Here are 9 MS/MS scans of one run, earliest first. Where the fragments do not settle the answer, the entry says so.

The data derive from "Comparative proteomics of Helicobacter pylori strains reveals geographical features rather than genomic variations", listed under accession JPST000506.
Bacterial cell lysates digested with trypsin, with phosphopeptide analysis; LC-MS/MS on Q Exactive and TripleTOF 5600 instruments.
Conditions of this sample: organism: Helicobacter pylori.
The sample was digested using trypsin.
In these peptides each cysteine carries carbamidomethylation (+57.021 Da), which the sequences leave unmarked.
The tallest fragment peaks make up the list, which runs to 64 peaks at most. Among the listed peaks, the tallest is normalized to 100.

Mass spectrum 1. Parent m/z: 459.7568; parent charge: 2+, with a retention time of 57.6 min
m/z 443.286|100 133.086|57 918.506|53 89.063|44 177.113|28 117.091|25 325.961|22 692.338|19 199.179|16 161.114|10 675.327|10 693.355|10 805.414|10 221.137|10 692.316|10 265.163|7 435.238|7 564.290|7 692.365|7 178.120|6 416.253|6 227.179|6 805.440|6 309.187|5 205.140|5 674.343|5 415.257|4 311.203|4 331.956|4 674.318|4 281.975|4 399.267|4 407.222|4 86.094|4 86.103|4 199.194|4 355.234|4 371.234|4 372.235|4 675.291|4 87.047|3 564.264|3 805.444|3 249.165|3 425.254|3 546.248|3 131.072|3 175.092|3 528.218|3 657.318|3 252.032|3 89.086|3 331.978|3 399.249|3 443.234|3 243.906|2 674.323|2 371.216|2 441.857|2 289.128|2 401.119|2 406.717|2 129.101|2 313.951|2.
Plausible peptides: {"IIQECKK": "fairly high"}
Mass error: -1.5 ppm
Intensity explained: 21%
Fragment assignments:
mz,ion
918.506,precursor
692.338,y5
199.179,a2
805.414,y6
435.238,y3
564.290,y4
227.179,b2
86.094,imm L/I
355.234,b3
674.323,y5-H2O
129.101,y1-H2O

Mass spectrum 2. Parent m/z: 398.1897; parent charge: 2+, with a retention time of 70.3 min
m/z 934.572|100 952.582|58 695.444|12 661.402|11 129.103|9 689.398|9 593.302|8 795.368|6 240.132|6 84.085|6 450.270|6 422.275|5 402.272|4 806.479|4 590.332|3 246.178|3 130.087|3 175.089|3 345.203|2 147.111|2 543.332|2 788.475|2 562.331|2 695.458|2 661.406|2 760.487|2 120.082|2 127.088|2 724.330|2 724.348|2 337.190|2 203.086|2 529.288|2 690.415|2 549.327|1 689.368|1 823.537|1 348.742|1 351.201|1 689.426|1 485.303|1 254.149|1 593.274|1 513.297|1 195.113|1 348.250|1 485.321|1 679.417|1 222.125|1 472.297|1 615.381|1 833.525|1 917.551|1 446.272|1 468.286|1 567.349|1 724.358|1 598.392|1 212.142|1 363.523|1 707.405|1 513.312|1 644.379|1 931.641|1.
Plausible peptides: {"AMM(ox)EAVK": "fairly high"}
Mass error: -2.3 ppm
Intensity explained: 9%
Organism: Helicobacter pylori
Fragment assignments:
mz,ion
593.302,y5
795.368,precursor
246.178,y2
130.087,y1-NH3
175.089,a2
147.111,y1
724.330,y6
203.086,b2

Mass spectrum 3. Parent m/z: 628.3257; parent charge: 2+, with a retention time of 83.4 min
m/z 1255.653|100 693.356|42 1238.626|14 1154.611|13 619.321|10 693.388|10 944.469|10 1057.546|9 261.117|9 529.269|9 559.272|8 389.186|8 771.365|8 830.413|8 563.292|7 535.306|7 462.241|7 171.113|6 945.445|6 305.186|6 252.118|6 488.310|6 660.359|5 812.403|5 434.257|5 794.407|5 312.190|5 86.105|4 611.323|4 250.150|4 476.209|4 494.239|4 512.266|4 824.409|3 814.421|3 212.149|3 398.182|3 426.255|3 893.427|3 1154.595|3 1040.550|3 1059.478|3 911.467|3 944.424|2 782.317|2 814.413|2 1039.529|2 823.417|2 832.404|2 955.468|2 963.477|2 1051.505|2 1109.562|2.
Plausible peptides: {"TPINHPYQSAK": "high"}
Mass error: +0.9 ppm
Intensity explained: 32%
Organism: Helicobacter pylori
Fragment assignments:
mz,ion
693.356,y6
619.321,precursor-H2O++
944.469,y8
1057.546,y9
529.269,y9++
830.413,y7
563.292,b5
171.113,a2
305.186,y3
660.359,b6
812.403,y7-H2O
312.190,b3
398.182,internal HPY
1154.595,y10
1039.529,y9-H2O
823.417,b7

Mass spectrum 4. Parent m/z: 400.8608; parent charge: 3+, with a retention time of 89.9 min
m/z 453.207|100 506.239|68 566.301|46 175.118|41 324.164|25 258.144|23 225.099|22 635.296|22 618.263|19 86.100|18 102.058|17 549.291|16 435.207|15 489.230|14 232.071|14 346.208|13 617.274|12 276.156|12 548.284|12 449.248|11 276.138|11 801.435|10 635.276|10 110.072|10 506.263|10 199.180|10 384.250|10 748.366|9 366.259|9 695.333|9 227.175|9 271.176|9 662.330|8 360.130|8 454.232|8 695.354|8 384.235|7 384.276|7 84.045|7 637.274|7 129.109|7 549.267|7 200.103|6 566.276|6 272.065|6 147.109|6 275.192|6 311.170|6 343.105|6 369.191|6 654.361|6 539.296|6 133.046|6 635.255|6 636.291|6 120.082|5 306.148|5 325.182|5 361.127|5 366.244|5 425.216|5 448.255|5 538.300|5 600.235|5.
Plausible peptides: {"HSVELECAQK": "high"}
Mass error: +0.1 ppm
Intensity explained: 51%
Organism: Helicobacter pylori
Fragment assignments:
mz,ion
453.207,b4
506.239,y4
566.301,b5
324.164,b3
258.144,y2-NH3
225.099,b2
618.263,y5-NH3
435.207,b4-H2O
346.208,y3
617.274,y5-H2O
548.284,b5-H2O
635.276,y5
110.072,imm H
748.366,y6
695.333,b6
360.130,internal CAQ
84.045,imm E-H2O
200.103,internal AQ
425.216,a4
538.300,a5

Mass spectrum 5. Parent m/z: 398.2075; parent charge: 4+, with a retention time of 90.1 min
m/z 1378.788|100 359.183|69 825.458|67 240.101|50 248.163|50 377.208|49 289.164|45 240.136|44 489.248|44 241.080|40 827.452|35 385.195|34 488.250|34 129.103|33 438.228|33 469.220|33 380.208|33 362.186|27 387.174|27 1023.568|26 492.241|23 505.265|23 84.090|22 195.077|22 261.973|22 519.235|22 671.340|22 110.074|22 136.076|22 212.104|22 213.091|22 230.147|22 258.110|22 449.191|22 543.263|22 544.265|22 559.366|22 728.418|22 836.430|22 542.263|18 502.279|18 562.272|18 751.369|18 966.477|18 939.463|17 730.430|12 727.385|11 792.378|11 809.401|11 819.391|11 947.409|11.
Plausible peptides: not identified

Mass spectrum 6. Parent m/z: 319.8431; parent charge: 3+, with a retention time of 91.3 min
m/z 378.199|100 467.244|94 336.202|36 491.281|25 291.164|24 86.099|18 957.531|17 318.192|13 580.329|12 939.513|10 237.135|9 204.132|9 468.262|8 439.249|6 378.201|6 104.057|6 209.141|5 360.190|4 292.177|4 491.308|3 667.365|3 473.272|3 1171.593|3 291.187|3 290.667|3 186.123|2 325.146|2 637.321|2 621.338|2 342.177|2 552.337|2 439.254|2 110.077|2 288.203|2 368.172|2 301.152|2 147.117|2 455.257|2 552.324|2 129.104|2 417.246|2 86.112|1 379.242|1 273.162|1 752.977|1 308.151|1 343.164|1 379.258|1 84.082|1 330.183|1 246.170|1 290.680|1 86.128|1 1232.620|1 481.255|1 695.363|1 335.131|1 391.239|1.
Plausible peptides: {"HVVMISSGK": "high"}
Mass error: -4.0 ppm
Intensity explained: 74%
Organism: Helicobacter pylori
Fragment assignments:
mz,ion
378.199,y4
467.244,b4
336.202,b3
491.281,y5
291.164,y3
318.192,b3-H2O
580.329,b5
237.135,b2
204.132,y2
439.249,a4
209.141,a2
360.190,y4-H2O
667.365,b6
473.272,y5-H2O
290.667,b5++
186.123,y2-H2O
129.104,y1-H2O
330.183,internal VVM

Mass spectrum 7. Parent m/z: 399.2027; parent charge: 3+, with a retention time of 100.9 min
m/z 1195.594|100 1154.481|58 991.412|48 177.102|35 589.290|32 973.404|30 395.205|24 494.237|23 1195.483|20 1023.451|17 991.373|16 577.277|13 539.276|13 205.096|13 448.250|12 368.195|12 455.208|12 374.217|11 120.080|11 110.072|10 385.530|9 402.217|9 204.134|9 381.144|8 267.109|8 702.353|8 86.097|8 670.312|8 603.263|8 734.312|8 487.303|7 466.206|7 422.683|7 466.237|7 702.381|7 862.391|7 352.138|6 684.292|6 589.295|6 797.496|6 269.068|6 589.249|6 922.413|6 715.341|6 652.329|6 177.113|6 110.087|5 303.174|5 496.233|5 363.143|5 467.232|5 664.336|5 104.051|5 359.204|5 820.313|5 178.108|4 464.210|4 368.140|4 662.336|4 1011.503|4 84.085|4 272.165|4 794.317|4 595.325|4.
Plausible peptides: {"HENIIGHGYR": "fairly high"}
Mass error: -2.6 ppm
Intensity explained: 29%
Organism: Helicobacter pylori
Fragment assignments:
mz,ion
1195.594,precursor
589.290,y5
395.205,y3
494.237,b4
110.072,imm H
267.109,b2
86.097,imm L/I
702.381,y6
363.143,b3-H2O
664.336,b6

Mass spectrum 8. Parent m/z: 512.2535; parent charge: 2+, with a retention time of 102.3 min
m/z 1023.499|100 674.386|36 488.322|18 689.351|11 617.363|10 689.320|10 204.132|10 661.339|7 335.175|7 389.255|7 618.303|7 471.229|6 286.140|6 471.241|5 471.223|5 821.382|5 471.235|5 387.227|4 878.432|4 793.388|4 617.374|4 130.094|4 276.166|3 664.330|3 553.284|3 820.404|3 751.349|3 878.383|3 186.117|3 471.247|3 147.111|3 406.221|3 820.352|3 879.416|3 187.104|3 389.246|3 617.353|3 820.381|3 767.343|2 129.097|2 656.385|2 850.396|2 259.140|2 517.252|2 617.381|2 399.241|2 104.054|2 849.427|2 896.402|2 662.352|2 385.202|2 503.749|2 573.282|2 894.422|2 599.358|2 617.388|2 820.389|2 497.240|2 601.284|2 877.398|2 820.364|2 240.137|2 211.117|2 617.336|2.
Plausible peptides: {"ARQDFAMGK": "fairly high"}
Mass error: -4.2 ppm
Intensity explained: 40%
Organism: Helicobacter pylori
Fragment assignments:
mz,ion
1023.499,precursor
204.132,y2
335.175,y3
618.303,b5
471.229,b4
553.284,y5
147.111,y1
187.104,y2-NH3
820.381,b7
104.054,imm M
503.749,precursor-NH3++
601.284,b5-NH3
877.398,b8
211.117,b2-NH3

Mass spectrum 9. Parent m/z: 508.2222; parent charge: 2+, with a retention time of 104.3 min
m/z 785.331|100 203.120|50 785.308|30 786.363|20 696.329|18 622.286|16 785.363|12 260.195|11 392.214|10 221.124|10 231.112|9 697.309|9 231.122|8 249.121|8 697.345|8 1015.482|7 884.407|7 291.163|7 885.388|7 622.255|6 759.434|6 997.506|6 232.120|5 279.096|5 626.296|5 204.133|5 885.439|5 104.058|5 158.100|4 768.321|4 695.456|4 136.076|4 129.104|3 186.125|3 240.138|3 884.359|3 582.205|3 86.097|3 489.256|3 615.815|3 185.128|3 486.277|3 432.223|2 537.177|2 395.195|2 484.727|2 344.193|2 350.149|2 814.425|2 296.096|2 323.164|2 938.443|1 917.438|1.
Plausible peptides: {"MVYDDTSGK": "high"}
Mass error: -2.9 ppm
Intensity explained: 43%
Organism: Helicobacter pylori
Fragment assignments:
mz,ion
785.331,y7
203.120,a2
392.214,y4
231.112,b2
884.407,y8
291.163,y3
279.096,internal YD
204.133,y2
136.076,imm Y